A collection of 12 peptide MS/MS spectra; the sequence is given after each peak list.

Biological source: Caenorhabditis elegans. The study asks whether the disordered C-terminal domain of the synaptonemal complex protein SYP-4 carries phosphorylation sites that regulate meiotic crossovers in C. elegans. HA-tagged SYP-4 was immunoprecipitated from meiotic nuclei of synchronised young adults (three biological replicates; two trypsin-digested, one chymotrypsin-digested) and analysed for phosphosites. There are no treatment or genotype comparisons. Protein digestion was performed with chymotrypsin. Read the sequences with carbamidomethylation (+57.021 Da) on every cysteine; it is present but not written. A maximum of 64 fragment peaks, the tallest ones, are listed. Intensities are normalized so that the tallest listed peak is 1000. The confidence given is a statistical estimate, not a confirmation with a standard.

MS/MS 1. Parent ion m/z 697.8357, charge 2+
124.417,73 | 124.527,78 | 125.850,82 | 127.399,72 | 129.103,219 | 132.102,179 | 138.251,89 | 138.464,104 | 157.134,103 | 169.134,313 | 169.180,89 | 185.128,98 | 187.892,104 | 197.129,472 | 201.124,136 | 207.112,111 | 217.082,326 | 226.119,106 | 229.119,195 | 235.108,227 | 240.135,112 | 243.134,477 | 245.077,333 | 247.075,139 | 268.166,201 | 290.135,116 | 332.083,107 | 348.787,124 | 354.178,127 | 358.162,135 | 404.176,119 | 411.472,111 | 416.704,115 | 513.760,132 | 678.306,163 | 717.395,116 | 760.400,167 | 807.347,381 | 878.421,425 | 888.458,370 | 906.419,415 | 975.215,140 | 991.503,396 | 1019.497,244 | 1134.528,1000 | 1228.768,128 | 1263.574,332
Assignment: MDQFREVLDEL
Probability correct: 0.99
Chemical formula: C60H95N15O21S; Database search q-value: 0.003; Taxon: Caenorhabditis elegans; Order not shown by the fragments: M1-D2, Q3-R5
Assigned peaks: 1134.528 b9, 243.134 y2-H2O, 878.421 a7, 906.419 b7, 991.503 a8, 807.347 b6, 1263.574 b10, 1019.497 b8, 132.102 y1, 678.306 b5, 247.075 b2, 358.162 y3-H2O, 404.176 b6 2+

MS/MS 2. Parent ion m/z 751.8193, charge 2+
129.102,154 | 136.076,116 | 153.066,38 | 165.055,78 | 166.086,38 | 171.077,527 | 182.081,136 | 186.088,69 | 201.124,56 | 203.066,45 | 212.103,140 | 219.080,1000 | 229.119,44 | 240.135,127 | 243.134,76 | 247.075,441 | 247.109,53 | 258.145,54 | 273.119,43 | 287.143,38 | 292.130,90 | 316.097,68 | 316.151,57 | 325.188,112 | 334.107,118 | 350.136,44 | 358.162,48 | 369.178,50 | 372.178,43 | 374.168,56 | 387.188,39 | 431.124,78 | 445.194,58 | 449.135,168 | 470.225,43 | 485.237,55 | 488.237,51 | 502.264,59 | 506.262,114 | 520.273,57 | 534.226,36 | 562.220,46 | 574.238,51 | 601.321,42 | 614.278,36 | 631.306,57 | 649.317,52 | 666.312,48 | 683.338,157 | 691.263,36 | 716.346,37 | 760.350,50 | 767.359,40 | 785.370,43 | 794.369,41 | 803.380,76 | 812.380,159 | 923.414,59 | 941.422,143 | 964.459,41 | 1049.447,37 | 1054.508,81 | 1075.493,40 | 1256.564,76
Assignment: DMSDLEEKTSGQY
Probability correct: 0.99
Chemical formula: C61H95N15O27S; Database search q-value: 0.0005; Taxon: Caenorhabditis elegans; Order not shown by the fragments: D1-M2, K8-T9, S10-Q12
Assigned peaks: 219.080 a2, 247.075 b2, 449.135 b4, 812.380 y7, 683.338 y6, 941.422 y8, 182.081 y1, 240.135 internal EK-H2O, 334.107 b3, 136.076 imm. Y, 292.130 y2-H2O, 1054.508 y9, 431.124 b4-H2O, 243.134 internal LE, 1256.564 y11, 186.088 internal GQ, 316.097 b3-H2O, 923.414 y8-H2O, 445.194 internal SDLE, 316.151 internal SDL, 201.124 internal DL-CO, 374.168 internal TSGQ, 258.145 internal EK, 488.237 internal EEKT, 369.178 internal EEK-H2O, 666.312 y6-NH3, 358.162 internal DLE, 562.220 b5, 203.066 internal SD, 229.119 internal DL, 350.136 y3-NH3, 273.119 internal SGQ, 372.178 internal LEE, 794.369 y7-H2O, 387.188 internal EEK, 1049.447 b9, 691.263 b6, 534.226 a5

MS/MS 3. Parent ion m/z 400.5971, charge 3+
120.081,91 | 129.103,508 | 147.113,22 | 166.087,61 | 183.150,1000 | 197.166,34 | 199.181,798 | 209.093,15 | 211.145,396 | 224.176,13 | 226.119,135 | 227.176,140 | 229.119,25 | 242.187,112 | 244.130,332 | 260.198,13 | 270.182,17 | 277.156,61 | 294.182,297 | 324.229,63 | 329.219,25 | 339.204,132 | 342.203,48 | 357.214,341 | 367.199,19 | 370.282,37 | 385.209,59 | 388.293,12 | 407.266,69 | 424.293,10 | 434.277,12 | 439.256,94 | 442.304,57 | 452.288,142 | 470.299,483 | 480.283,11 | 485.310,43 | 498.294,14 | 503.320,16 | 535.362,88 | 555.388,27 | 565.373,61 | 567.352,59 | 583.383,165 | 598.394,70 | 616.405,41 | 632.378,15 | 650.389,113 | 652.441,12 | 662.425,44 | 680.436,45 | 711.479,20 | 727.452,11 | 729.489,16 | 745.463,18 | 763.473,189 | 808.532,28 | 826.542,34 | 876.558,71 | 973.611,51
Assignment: LLPIIDKIKF
Probability correct: 0.99
Chemical formula: C60H102N12O13; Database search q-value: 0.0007; Taxon: Caenorhabditis elegans; Order not shown by the fragments: none
Assigned peaks: 199.181 a2, 470.299 internal IIDK, 357.214 internal IDK, 294.182 y2, 763.473 y6, 227.176 b2, 650.389 y5, 439.256 internal PIID, 120.081 imm. F, 535.362 y4, 876.558 y7, 407.266 y3, 324.229 b3, 166.087 y1, 277.156 y2-NH3, 567.352 internal PIIDK, 973.611 y8, 342.203 internal IID, 680.436 internal PIIDKI, 485.310 internal DKIK, 370.282 internal KIK, 745.463 y6-H2O, 632.378 y5-H2O

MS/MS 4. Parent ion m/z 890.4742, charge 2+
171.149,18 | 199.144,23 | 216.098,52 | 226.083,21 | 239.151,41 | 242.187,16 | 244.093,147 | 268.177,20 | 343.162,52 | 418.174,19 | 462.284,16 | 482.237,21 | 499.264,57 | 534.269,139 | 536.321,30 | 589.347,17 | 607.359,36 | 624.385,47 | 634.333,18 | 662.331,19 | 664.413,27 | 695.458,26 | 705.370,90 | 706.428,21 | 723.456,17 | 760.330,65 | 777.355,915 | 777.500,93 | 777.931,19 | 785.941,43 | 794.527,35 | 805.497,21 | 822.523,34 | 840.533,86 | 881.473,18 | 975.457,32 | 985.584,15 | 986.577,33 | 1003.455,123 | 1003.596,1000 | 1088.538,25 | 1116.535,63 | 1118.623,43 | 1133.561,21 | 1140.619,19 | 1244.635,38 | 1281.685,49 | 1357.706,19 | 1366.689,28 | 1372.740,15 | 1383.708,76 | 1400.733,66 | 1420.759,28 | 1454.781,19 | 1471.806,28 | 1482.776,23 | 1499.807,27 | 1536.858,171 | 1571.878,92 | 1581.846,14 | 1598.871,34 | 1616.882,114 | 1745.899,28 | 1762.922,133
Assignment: NEVRYDPELKRVVY
Probability correct: 0.99
Chemical formula: C80H126N22O24; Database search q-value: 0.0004; Taxon: Caenorhabditis elegans; Order not shown by the fragments: N1-E2, P7-E8
Assigned peaks: 1003.596 y8, 777.355 b6, 1536.858 y12, 244.093 b2, 534.269 internal VRYD, 1003.455 b8, 777.500 y6, 1383.708 b11-NH3, 1400.733 b11, 760.330 b6-NH3, 1116.535 b9, 499.264 b4, 216.098 a2, 343.162 b3, 1281.685 y10, 624.385 internal PELKR, 1118.623 y9, 1244.635 b10, 1598.871 b13, 986.577 y8-NH3, 975.457 a8, 536.321 y4, 1420.759 y11-NH3, 1471.806 a12, 1499.807 b12, 664.413 y5, 1088.538 a9, 1482.776 b12-NH3, 199.144 internal VV, 226.083 b2-H2O, 482.237 b4-NH3, 662.331 b5, 881.473 p-H2O 2+, 171.149 internal VV-CO, 634.333 a5, 723.456 internal PELKRV, 242.187 internal LK, 985.584 y8-H2O, 1372.740 a11, 1581.846 b13-NH3

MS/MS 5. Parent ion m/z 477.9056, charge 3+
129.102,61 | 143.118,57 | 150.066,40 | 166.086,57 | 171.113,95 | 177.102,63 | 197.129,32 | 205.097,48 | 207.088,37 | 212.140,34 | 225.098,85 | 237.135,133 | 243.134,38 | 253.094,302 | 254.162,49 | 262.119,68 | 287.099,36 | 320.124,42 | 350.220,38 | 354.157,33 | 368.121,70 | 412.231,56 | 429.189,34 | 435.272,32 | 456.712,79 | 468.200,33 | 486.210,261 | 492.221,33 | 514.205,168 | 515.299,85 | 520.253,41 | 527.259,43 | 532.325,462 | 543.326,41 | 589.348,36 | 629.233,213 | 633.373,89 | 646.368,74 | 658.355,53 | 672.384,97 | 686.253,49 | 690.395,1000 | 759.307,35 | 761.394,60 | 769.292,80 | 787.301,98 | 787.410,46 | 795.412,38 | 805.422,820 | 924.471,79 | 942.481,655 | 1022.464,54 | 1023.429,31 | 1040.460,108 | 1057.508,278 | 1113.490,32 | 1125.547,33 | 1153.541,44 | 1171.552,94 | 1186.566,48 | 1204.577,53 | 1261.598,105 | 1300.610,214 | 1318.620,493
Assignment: IGGFDHDGTPRLF
Probability correct: 0.99
Chemical formula: C65H94N18O19; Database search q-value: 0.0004; Taxon: Caenorhabditis elegans; Order not shown by the fragments: none
Assigned peaks: 690.395 y6, 805.422 y7, 942.481 y8, 1318.620 y12, 532.325 y4, 253.094 internal DH, 1057.508 y9, 1300.610 y12-H2O, 1261.598 y11, 672.384 y6-H2O, 171.113 b2, 633.373 y5, 515.299 y4-NH3, 225.098 internal DH-CO, 924.471 y8-H2O, 368.121 internal DHD, 262.119 internal GGF, 177.102 internal GF-CO, 143.118 a2, 166.086 y1, 412.231 internal GTPR, 1204.577 y10, 254.162 internal PR, 1186.566 y10-H2O, 205.097 internal GF, 787.410 y7-H2O, 1153.541 b11, 320.124 internal GFD, 520.253 y9-H2O 2+, 1125.547 a11, 435.272 y3

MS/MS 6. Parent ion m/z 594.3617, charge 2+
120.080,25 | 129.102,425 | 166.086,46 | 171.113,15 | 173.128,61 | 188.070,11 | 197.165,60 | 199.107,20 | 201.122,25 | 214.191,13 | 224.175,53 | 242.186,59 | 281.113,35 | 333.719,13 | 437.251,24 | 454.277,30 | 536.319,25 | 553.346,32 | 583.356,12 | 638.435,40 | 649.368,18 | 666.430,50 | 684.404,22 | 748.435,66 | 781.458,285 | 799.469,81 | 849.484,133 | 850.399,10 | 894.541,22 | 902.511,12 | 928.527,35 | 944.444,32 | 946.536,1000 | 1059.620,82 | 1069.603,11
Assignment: KLPTVRVIDF
Probability correct: 0.99
Chemical formula: C56H94N14O14; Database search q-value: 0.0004; Taxon: Caenorhabditis elegans; Order not shown by the fragments: R6-I8
Assigned peaks: 946.536 y8, 849.484 y7, 1059.620 y9, 748.435 y6, 173.128 internal TV-CO, 242.186 b2, 224.175 b2-H2O, 666.430 internal PTVRVI, 166.086 y1, 281.113 y2, 928.527 y8-H2O, 553.346 internal PTVRV, 454.277 internal PTVR, 120.080 imm. F, 201.122 internal TV, 199.107 internal PT, 649.368 y5, 171.113 internal PT-CO, 214.191 a2

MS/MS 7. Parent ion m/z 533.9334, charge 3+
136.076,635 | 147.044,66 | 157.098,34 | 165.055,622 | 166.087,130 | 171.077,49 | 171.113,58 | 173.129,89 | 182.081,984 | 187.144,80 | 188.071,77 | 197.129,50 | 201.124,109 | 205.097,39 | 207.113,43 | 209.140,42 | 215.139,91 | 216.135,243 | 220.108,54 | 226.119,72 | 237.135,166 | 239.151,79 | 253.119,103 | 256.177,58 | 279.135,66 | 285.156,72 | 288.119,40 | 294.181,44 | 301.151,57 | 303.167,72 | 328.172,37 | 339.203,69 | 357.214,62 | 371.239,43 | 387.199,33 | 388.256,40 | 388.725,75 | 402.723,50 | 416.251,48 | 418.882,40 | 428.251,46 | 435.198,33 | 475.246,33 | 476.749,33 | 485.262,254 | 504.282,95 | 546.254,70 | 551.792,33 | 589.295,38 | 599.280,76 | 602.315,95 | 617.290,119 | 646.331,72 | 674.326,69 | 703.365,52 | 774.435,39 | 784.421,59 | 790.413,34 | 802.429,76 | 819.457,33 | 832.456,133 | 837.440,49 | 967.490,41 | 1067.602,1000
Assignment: SKSLADTVKGDTSGAY
Probability correct: 0.99
Chemical formula: C67H110N18O27; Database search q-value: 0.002; Taxon: Caenorhabditis elegans; Order not shown by the fragments: S1-K2, A5-D6, K9-D11, T12-G14
Assigned peaks: 182.081 y1, 136.076 imm. Y, 216.135 b2, 253.119 y2, 602.315 b6, 802.429 b8, 285.156 b3-H2O, 303.167 b3, 784.421 b8-H2O, 301.151 internal KGD, 703.365 b7, 416.251 b4, 288.119 internal ADT, 388.256 a4, 774.435 a8, 551.792 b11 2+

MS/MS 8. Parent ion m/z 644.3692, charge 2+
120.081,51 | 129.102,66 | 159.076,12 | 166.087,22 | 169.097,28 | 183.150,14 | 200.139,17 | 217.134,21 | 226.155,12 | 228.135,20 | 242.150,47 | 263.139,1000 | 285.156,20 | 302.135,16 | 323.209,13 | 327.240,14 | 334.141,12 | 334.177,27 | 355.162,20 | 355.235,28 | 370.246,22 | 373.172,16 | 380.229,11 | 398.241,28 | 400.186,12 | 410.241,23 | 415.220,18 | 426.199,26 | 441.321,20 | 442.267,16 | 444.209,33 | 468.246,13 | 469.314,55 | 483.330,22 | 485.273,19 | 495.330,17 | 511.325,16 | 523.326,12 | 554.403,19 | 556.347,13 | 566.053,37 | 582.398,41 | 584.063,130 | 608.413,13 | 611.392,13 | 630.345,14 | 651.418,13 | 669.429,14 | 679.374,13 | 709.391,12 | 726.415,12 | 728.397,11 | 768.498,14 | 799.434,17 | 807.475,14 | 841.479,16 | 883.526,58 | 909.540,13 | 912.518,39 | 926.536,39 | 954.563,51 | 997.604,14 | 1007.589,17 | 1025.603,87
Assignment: VKGAIISVDAAPF
Probability correct: 0.99
Chemical formula: C60H98N14O17; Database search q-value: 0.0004; Taxon: Caenorhabditis elegans; Order not shown by the fragments: V1-I5
Assigned peaks: 263.139 y2, 1025.603 b11, 883.526 b9, 469.314 b5, 120.081 imm. F, 954.563 b10, 242.150 internal GAI, 582.398 b6, 355.235 internal GAII, 169.097 internal AP, 334.177 y3, 166.087 y1, 370.246 internal KGAI, 355.162 internal DAAP, 441.321 a5, 554.403 a6, 415.220 internal ISVD, 1007.589 b11-H2O, 373.172 internal SVDA, 442.267 b9 2+, 302.135 internal SVD, 768.498 b8, 669.429 b7, 997.604 a11, 651.418 b7-H2O

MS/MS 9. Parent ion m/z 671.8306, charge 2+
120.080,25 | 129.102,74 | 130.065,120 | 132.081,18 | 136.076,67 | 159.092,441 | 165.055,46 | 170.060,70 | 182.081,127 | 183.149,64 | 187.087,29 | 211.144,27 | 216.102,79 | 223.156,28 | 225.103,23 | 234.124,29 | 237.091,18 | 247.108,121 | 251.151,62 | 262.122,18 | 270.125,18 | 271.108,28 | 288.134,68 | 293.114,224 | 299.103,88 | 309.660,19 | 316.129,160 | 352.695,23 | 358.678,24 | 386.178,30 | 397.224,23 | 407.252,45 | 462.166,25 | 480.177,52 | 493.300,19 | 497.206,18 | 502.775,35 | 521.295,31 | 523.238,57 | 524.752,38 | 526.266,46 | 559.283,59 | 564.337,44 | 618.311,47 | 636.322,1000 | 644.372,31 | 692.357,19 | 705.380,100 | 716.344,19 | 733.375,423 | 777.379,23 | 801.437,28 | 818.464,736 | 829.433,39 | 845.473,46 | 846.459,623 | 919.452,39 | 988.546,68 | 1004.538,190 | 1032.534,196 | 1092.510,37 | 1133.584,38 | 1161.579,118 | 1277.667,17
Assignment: LHRNDPIWEY
Probability correct: 0.99
Chemical formula: C62H87N17O17; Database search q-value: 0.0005; Taxon: Caenorhabditis elegans; Order not shown by the fragments: L1-H2
Assigned peaks: 636.322 b5, 818.464 a7, 846.459 b7, 159.092 imm. W, 733.375 b6, 293.114 y2-H2O, 1032.534 b8, 1004.538 a8, 316.129 internal WE, 182.081 y1, 1161.579 b9, 705.380 a6, 288.134 internal WE-CO, 136.076 imm. Y, 183.149 internal PI-CO, 251.151 b2, 523.238 internal HRND, 618.311 b5-H2O, 526.266 internal PIWE, 407.252 b3, 829.433 b7-NH3, 1133.584 a9, 1092.510 y8, 521.295 b4, 386.178 internal RND, 223.156 a2, 211.144 internal PI, 358.678 b6-NH3 2+, 397.224 internal PIW, 493.300 a4, 309.660 b5-H2O 2+, 716.344 b6-NH3, 497.206 y3

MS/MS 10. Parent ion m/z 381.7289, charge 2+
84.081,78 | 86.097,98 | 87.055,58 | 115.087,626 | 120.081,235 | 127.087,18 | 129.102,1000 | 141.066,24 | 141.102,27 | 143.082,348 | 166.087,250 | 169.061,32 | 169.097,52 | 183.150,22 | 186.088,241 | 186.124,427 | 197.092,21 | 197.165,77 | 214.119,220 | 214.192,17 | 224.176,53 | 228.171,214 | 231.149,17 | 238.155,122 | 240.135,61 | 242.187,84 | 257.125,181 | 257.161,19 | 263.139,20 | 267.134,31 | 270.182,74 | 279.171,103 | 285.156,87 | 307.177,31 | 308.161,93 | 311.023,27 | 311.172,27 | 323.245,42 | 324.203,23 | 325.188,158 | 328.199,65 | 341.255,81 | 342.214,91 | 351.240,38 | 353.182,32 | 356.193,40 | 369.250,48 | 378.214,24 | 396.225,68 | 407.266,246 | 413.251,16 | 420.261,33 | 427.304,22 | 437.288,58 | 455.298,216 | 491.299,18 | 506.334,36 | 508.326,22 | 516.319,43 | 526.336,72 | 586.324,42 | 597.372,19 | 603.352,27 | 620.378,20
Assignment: AANVKIF
Probability correct: 0.99
Chemical formula: C36H59N9O9; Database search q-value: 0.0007; Taxon: Caenorhabditis elegans; Order not shown by the fragments: none
Assigned peaks: 115.087 a2, 143.082 b2, 166.087 y1, 407.266 y3, 120.081 imm. F, 455.298 internal NVKI, 257.125 b3, 279.171 y2, 86.097 imm. L/I, 342.214 internal NVK, 285.156 internal ANV, 341.255 internal VKI, 84.081 imm. K-NH3, 328.199 a4, 87.055 imm. N, 356.193 b4, 506.334 y4, 603.352 y5-NH3, 620.378 y5, 597.372 b6, 413.251 internal ANVK

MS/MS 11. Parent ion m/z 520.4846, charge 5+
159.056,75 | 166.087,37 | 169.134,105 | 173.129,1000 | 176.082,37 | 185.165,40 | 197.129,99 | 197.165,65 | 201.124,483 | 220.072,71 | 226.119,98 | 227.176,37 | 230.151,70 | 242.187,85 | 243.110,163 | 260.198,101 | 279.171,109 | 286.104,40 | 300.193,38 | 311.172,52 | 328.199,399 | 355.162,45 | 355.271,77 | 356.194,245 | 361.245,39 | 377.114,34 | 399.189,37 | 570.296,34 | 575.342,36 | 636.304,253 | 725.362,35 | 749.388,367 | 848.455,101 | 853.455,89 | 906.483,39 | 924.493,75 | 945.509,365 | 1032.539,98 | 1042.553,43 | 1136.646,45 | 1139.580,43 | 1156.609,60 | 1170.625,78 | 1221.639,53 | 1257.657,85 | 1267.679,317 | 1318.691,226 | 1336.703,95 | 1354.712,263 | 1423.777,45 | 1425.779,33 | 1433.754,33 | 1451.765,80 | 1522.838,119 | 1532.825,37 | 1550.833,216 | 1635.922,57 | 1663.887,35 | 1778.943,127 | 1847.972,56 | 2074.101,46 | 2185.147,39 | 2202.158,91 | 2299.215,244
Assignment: SLVPQEVRDKATGGKSPVIDCTKL
Probability correct: 0.90
Chemical formula: C111H192N32O37S; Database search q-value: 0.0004; Taxon: Caenorhabditis elegans; Order not shown by the fragments: S1-L2, E6-K15, D20-C21, K23-L24
Assigned peaks: 173.129 a2, 201.124 b2, 749.388 y6, 945.509 y8, 636.304 y5, 2299.215 y21, 169.134 internal VP-CO, 260.198 y2, 848.455 y7, 197.129 internal VP, 1032.539 y9, 226.119 internal PQ, 2202.158 y20, 1257.657 y12-NH3, 242.187 y2-H2O, 230.151 internal TK, 2074.101 y19, 355.162 internal PQE, 361.245 y3, 2185.147 y20-NH3, 300.193 b3, 725.362 internal PQEVRD, 377.114 internal DCT

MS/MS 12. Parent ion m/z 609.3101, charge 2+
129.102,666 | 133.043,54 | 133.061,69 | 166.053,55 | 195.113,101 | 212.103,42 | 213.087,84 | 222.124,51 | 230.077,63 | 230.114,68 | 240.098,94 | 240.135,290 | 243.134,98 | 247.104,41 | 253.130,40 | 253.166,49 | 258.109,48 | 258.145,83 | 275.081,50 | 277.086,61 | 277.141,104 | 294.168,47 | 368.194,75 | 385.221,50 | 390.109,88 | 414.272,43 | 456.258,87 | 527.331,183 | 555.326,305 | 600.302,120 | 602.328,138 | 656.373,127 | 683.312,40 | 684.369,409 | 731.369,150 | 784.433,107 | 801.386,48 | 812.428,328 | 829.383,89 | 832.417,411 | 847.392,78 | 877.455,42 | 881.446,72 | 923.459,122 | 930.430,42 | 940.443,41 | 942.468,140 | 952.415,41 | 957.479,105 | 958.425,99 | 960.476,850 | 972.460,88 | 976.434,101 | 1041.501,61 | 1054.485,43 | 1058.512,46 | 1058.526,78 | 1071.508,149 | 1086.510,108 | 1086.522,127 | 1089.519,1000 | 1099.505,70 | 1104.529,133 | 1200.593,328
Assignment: KEQTERANEL
Probability correct: 0.99
Chemical formula: C49H84N16O20; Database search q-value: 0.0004; Taxon: Caenorhabditis elegans; Order not shown by the fragments: R6-N8
Assigned peaks: 1089.519 y9, 960.476 y8, 832.417 y7, 240.135 b2-H2O, 731.369 y6, 1071.508 y9-H2O, 942.468 y8-H2O, 602.328 y5, 1086.522 b9, 600.302 p-H2O 2+, 957.479 b8, 243.134 y2-H2O, 240.098 internal EQ-H2O, 258.145 b2, 1058.526 a9, 368.194 b3-H2O, 230.114 internal QT, 258.109 internal EQ, 212.103 internal QT-H2O, 940.443 b8-NH3